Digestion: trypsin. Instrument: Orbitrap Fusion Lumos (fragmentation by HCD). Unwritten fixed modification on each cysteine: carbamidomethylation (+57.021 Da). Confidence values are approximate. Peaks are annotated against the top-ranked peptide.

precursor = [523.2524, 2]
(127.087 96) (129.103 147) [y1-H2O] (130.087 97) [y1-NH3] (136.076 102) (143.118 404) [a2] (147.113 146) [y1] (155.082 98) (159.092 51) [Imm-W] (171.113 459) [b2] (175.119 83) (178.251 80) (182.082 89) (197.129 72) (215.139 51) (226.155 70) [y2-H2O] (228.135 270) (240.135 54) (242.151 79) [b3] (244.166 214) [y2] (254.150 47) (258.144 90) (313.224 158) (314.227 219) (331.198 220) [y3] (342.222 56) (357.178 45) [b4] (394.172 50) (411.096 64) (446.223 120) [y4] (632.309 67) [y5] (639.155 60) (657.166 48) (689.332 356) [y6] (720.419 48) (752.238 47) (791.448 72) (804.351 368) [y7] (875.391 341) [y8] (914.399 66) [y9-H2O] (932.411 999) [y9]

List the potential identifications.
LGADGWDSPK [99%]

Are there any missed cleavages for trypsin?
No missed sites.

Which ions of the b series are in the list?
b2, b3 and b4.

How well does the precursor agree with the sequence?
The error is +2.5 ppm relative to the theoretical m/z of 523.2511.

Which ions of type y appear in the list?
y1, y2, y3, y4, y5, y6, y7, y8 and y9.